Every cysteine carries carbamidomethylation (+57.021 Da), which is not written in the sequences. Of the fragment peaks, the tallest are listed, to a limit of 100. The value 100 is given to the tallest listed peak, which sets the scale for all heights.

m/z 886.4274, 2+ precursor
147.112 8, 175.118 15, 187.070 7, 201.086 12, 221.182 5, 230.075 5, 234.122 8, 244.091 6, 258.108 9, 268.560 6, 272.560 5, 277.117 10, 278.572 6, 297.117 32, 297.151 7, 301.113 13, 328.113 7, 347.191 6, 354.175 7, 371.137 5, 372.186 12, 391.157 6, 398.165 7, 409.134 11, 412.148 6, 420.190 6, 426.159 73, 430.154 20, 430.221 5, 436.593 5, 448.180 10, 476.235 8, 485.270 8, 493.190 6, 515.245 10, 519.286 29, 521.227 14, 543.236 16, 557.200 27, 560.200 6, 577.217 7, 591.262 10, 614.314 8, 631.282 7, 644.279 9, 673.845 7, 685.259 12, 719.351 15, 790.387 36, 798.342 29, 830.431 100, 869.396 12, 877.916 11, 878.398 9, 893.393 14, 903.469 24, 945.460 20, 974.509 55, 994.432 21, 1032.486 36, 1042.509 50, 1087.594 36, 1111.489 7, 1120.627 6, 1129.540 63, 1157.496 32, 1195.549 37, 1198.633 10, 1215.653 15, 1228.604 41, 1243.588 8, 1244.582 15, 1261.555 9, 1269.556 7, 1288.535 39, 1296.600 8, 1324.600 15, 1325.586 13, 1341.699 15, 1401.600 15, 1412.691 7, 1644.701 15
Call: [Gln->pyro-Glu]-QNAEMQLAIAKDEAEK
Probability correct: 0.99
Mods: cyclisation to pyroglutamate on the N-terminus
Elemental formula: C74H122N20O28S
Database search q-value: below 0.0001
Species: Homo sapiens
Residues the ladder does not order: Q1-A3, A14-E15
Fragment ions: 147.112 is y1, 347.191 is y3, 476.235 is y4, 591.262 is y5, 719.351 is y6, 790.387 is y7, 903.469 is y8, 974.509 is y9, 1087.594 is y10, 1215.653 is y11, 673.845 is y12(2+), 297.117 is b3, 426.159 is b4, 557.200 is b5, 685.259 is b6, 798.342 is b7, 1296.600 is b12, 1198.633 is y11-NH3, 409.134 is b4-NH3, 398.165 is a4, 877.916 is prec-NH3(2+)
Looks chimeric with: KGADIMYTGTVDCWR, charge 2, m/z 886.91; its peaks: 175.118 is y1, 372.186 is b4, 485.270 is b5, 521.227 is y3, 893.393 is y7, 994.432 is y8, 1157.496 is y9, 1288.535 is y10, 1644.701 is y14

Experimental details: Sampled organism(s): Homo sapiens. Sample conditions: material: retinal pigment epithelium, organelle-enriched fraction; clinical group: no AMD (Minnesota Grading System stage 1). Protease for the digest: trypsin. The peptides were measured on Orbitrap Fusion Lumos.